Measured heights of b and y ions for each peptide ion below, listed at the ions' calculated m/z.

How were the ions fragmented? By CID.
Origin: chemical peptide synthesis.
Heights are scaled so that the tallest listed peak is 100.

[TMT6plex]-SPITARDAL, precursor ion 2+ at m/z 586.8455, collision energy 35
- "317.2022","35" "b1"
- "318.1660","5" "y3"
- "414.2550","5" "b2"
- "428.2661","28" "b6(2+)"
- "474.2671","3" "y4"
- "485.7796","100" "b7(2+)"
- "521.2982","13" "b8(2+)"
- "527.3391","25" "b3"
- "545.3042","4" "y5"
- "628.3867","20" "b4"
- "646.3519","9" "y6"
- "699.4238","15" "b5"
- "759.4359","3" "y7"
- "856.4887","82" "y8"

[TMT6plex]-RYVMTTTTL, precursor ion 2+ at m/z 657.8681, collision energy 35
- "233.1496","7" "y2"
- "334.1973","1" "y3"
- "386.2713","3" "b1"
- "390.2254","4" "b4(2+)"
- "440.7492","6" "b5(2+)"
- "491.2731","15" "b6(2+)"
- "536.2926","1" "y5"
- "541.7969","52" "b7(2+)"
- "549.3347","4" "b2"
- "592.3207","100" "b8(2+)"
- "648.4031","60" "b3"
- "779.4435","12" "b4"
- "880.4912","7" "b5"
- "981.5389","12" "b6"
- "1082.5865","18" "b7"
- "1183.6343","3" "b8"

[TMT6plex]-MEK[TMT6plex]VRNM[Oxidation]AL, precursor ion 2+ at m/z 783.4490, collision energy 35
- "350.1744","2" "y3"
- "361.2107","24" "b1"
- "464.2173","4" "y4"
- "473.7934","6" "b4(2+)"
- "490.2533","58" "b2"
- "538.8260","41" "y7(2+)"
- "551.8440","100" "b5(2+)"
- "603.3473","13" "y8(2+)"
- "608.8655","55" "b6(2+)"
- "620.3185","25" "y5"
- "682.3832","81" "b7(2+)"
- "717.9017","87" "b8(2+)"
- "719.3868","47" "y6"
- "847.5112","36" "b3"
- "946.5796","33" "b4"
- "1076.6448","44" "y7"
- "1102.6807","9" "b5"
- "1205.6874","19" "y8"
- "1216.7236","5" "b6"

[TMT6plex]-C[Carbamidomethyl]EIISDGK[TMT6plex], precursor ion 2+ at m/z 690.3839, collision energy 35
- "376.2757","11" "y1"
- "390.2009","10" "b1"
- "433.2972","100" "y2"
- "519.2435","31" "b2"
- "548.3242","10" "y3"
- "632.3275","37" "b3"
- "635.3562","34" "y4"
- "745.4116","25" "b4"
- "748.4402","29" "y5"
- "832.4436","8" "b5"
- "861.5243","20" "y6"
- "947.4705","90" "b6"
- "990.5669","10" "y7"
- "1004.4920","4" "b7"

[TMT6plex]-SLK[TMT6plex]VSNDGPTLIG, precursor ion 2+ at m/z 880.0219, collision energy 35
- "430.2863","1" "b2"
- "500.3079","1" "y5"
- "544.3474","4" "b6(2+)"
- "557.3293","4" "y6"
- "601.8609","74" "b7(2+)"
- "630.3716","10" "b8(2+)"
- "678.8980","3" "b9(2+)"
- "721.9244","2" "y12(2+)"
- "729.4219","54" "b10(2+)"
- "786.3992","100" "y8"
- "787.5442","8" "b3"
- "842.5059","62" "b12(2+)"
- "886.6126","3" "b4"
- "973.6447","4" "b5"
- "1087.6876","4" "b6"
- "1202.7145","25" "b7"
- "1259.7360","4" "b8"
- "1329.7576","1" "y11"

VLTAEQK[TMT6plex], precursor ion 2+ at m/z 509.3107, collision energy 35
- "213.1598","14" "b2"
- "314.2074","20" "b3"
- "352.7107","4" "y4(2+)"
- "376.2757","65" "y1"
- "385.2445","14" "b4"
- "403.2345","100" "y5(2+)"
- "459.7765","7" "y6(2+)"
- "504.3343","55" "y2"
- "514.2871","1" "b5"
- "633.3769","46" "y3"
- "642.3457","25" "b6"
- "704.4140","26" "y4"
- "805.4617","34" "y5"

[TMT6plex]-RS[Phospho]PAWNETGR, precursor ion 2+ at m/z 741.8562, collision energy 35
- "232.1404","3" "y2"
- "288.6404","2" "y5(2+)"
- "333.1881","17" "y3"
- "386.2713","30" "b1"
- "417.1987","2" "y7(2+)"
- "454.2231","9" "b5(2+)"
- "462.2307","7" "y4"
- "465.7250","3" "y8(2+)"
- "511.2445","4" "b6(2+)"
- "549.2242","8" "y9(2+)"
- "553.2697","23" "b2"
- "575.7658","3" "b7(2+)"
- "576.2736","22" "y5"
- "626.2897","18" "b8(2+)"
- "650.3224","8" "b3"
- "654.8004","12" "b9(2+)"
- "721.3596","48" "b4"
- "762.3529","9" "y6"
- "833.3900","7" "y7"
- "907.4388","18" "b5"
- "930.4428","100" "y8"
- "1021.4818","6" "b6"
- "1097.4412","12" "y9"
- "1150.5244","12" "b7"
- "1308.5935","10" "b9"

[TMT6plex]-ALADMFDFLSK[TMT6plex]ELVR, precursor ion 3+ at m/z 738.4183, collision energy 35
- "301.2073","7" "b1"
- "387.2714","7" "y3"
- "414.2914","4" "b2"
- "480.8056","7" "y6(2+)"
- "485.3285","4" "b3"
- "516.3140","4" "y4"
- "537.3477","4" "y7(2+)"
- "600.3555","26" "b4"
- "610.8818","100" "y8(2+)"
- "668.3953","7" "y9(2+)"
- "731.3959","4" "b5"
- "807.4498","37" "y11(2+)"
- "849.4705","7" "b11(2+)"
- "864.9633","7" "y12(2+)"
- "878.4644","4" "b6"
- "900.4818","11" "y13(2+)"
- "913.9918","19" "b12(2+)"
- "957.0238","15" "y14(2+)"
- "970.5338","15" "b13(2+)"
- "993.4913","37" "b7"
- "1020.0680","15" "b14(2+)"
- "1073.6880","4" "y7"

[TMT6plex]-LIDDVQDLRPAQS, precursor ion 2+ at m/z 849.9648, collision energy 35
- "343.2543","8" "b1"
- "402.1983","4" "y4"
- "456.3383","6" "b2"
- "558.2994","3" "y5"
- "571.3653","26" "b3"
- "649.3693","13" "b9(2+)"
- "671.3835","100" "y6"
- "686.3922","33" "b4"
- "733.4142","2" "b11(2+)"
- "785.4606","7" "b5"
- "786.4105","9" "y7"
- "797.4435","15" "b12(2+)"
- "913.5192","5" "b6"
- "914.4690","5" "y8"
- "1013.5374","20" "y9"
- "1028.5461","83" "b7"
- "1128.5643","18" "y10"
- "1141.6302","4" "b8"
- "1243.5913","6" "y11"
- "1297.7313","2" "b9"
- "1356.6754","6" "y12"

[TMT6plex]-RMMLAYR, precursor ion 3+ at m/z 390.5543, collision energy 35
- "175.1190","37" "y1"
- "193.6393","28" "b1(2+)"
- "205.1133","6" "y3(2+)"
- "259.1595","9" "b2(2+)"
- "261.6554","11" "y4(2+)"
- "324.6798","15" "b3(2+)"
- "327.1756","7" "y5(2+)"
- "338.1823","96" "y2"
- "381.2218","59" "b4(2+)"
- "386.2713","2" "b1"
- "409.2194","100" "y3"
- "416.7404","85" "b5(2+)"
- "498.2720","91" "b6(2+)"
- "517.3118","4" "b2"
- "522.3035","63" "y4"
- "648.3523","4" "b3"
- "653.3439","20" "y5"
- "784.3844","7" "y6"
- "832.4734","11" "b5"

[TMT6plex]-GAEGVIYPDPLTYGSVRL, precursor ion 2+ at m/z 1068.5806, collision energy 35
- "358.2288","2" "b2"
- "487.2714","6" "b3"
- "531.3250","1" "y5"
- "544.2928","8" "b4"
- "643.3613","16" "b5"
- "694.3882","2" "y6"
- "747.4036","1" "y13(2+)"
- "756.4453","21" "b6"
- "795.4359","2" "y7"
- "796.9377","1" "y14(2+)"
- "908.5200","2" "y8"
- "919.5087","23" "b7"
- "1003.0333","5" "b17(2+)"
- "1005.5728","100" "y9"
- "1016.5614","4" "b8"
- "1131.5884","66" "b9"
- "1217.6525","12" "y11"
- "1341.7252","1" "b11"
- "1380.7158","10" "y12"
- "1493.7998","6" "y13"
- "1649.8898","3" "y15"

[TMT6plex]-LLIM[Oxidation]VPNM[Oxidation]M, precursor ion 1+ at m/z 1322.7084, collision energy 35
- "456.3383","14" "b2"
- "508.1894","8" "y4"
- "569.4224","29" "b3"
- "607.2578","2" "y5"
- "716.4578","43" "b4"
- "754.2932","2" "y6"
- "815.5262","100" "b5"
- "867.3773","2" "y7"
- "980.4614","2" "y8"
- "1026.6219","7" "b7"
- "1173.6573","10" "b8"

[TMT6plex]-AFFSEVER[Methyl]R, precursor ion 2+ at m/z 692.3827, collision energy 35
- "287.1770","3" "y4(2+)"
- "301.2073","13" "b1"
- "345.2357","42" "y2"
- "448.2757","16" "b2"
- "474.2783","2" "y3"
- "542.2827","10" "y8(2+)"
- "573.3467","22" "y4"
- "595.3442","18" "b3"
- "605.3269","73" "b8(2+)"
- "682.3762","4" "b4"
- "702.3893","3" "y5"
- "789.4213","5" "y6"
- "811.4188","43" "b5"
- "910.4872","21" "b6"
- "936.4897","6" "y7"
- "1039.5298","100" "b7"
- "1083.5582","7" "y8"
- "1209.6465","75" "b8"